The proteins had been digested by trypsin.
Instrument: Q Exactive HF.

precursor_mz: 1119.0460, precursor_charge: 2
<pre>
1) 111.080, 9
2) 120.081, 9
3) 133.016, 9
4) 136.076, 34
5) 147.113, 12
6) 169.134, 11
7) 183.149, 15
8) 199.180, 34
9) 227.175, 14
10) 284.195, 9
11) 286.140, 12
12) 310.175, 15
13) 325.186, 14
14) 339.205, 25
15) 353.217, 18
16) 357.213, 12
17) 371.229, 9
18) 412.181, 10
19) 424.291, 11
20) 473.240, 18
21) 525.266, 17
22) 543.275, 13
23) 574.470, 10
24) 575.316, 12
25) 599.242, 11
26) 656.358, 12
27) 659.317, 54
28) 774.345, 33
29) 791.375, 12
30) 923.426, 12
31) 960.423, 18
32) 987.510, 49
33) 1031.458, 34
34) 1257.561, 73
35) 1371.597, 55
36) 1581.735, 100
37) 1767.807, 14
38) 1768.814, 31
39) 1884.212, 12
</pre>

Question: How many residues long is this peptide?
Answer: 19 residues.

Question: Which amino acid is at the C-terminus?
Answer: Lysine (K)

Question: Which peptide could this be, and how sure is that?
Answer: {"LLGSVGEPINPEAWDWYYK": "99%"}

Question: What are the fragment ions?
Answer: 1581.735 y(12) | 1257.561 y(9) | 1371.597 y(10) | 659.317 y(4) | 136.076 Y immonium | 199.180 a(2) | 1031.458 y(7) | 774.345 y(5) | 960.423 y(6) | 473.240 y(3) | 353.217 b(4)-H2O | 310.175 y(2) | 325.186 internal PIN | 1767.807 y(14) | 227.175 b(2) | 357.213 internal LGSV | 147.113 y(1) | 286.140 internal VGE | 791.375 y(12)(2+) | 656.358 b(7) | 599.242 internal PEAWD | 412.181 internal NPEA | 371.229 b(4) | 284.195 b(3)

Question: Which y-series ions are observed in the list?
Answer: y1, y2, y3, y4, y5, y6, y7, y9, y10, y12 and y14.